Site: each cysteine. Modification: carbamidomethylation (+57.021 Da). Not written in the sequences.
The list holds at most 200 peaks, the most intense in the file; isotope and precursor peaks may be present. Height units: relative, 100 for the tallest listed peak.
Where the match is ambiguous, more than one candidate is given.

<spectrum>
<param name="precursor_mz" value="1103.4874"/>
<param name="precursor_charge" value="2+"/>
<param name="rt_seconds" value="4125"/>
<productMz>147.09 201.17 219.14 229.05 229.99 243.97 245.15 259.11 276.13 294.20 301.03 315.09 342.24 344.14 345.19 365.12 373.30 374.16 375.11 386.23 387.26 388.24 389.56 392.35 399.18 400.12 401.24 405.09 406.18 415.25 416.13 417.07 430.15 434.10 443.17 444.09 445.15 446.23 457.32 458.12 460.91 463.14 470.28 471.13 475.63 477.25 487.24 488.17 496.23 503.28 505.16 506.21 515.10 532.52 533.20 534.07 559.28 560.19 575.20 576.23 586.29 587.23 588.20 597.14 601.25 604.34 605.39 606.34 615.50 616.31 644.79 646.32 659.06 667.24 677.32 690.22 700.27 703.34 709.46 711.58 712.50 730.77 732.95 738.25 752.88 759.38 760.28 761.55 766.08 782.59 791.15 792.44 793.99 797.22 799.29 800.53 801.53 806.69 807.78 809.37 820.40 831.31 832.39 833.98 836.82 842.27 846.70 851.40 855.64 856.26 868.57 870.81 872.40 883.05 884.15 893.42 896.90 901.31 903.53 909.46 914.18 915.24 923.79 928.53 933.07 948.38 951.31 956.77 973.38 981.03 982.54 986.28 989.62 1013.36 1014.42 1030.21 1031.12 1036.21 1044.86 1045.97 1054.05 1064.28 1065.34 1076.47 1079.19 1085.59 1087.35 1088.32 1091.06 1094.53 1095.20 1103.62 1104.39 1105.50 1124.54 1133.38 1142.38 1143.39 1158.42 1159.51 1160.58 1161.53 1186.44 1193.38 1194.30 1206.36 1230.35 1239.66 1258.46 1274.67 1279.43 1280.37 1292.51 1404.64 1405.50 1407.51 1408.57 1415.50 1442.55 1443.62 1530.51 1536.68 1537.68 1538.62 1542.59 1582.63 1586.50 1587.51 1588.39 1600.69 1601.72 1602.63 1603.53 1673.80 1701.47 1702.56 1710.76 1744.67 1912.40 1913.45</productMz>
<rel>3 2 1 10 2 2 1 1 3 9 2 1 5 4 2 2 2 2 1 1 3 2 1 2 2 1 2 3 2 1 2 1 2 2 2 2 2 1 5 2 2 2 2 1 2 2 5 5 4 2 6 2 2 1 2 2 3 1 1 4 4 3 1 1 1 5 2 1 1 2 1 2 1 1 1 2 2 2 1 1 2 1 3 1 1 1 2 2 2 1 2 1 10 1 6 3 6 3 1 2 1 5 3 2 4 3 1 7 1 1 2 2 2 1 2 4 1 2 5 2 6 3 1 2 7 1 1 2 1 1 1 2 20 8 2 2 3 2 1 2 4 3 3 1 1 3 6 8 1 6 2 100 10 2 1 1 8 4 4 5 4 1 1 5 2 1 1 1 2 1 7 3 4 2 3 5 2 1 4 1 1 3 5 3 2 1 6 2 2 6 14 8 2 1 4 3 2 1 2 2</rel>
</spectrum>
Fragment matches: 147.09 [y1] | 229.05 [b2] | 276.13 [y2-18] | 294.20 [y2] | 342.24 [b3] | 365.12 [y3] | 477.25 [a4] | 487.24 [b4-18] | 496.23 [y4] | 505.16 [b4] | 506.21 [b4 13C] | 677.32 [b6] | 793.99 [y14^2+] | 799.29 [y7] | 851.40 [y15^2+] | 914.18 [y8] | 915.24 [y8 13C] | 933.07 [y16^2+] | 989.62 [y17^2+] | 1013.36 [y9] | 1014.42 [y9 13C] | 1054.05 [y18^2+] | 1064.28 [b9] | 1094.53 [precursor-18^2+] | 1142.38 [y10] | 1143.39 [y10 13C] | 1193.38 [b10] | 1194.30 [b10 13C] | 1279.43 [y11] | 1280.37 [y11 13C] | 1292.51 [b11] | 1407.51 [b12] | 1408.57 [b12 13C] | 1442.55 [y12] | 1443.62 [y12 13C] | 1586.50 [y14] | 1587.51 [y14 13C] | 1701.47 [y15] | 1702.56 [y15 13C] | 1710.76 [b15]
Leading candidate: VELYDGSYHEVDSSEMAFK
Estimated confidence: 99%
Modifications: none | Formula: C97H140N22O35S | Mass error: +1.4 ppm | Intensity explained: 30% | Bond coverage: 16 of 18 | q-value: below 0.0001 | Precursor neutral mass: 2204.960 Da | Residues the ladder does not order: S13-E15

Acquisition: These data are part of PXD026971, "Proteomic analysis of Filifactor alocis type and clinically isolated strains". Organism: Filifactor alocis. Experimental condition: material: cells; medium: fastidious anaerobe agar; time: 3 days; extract: tryptic digest (PreOmics iST). Digestion: trypsin. The measurements used Orbitrap Fusion as the mass spectrometer and HCD for fragmentation. Low-resolution MS/MS; allow 0.5 m/z on fragment masses.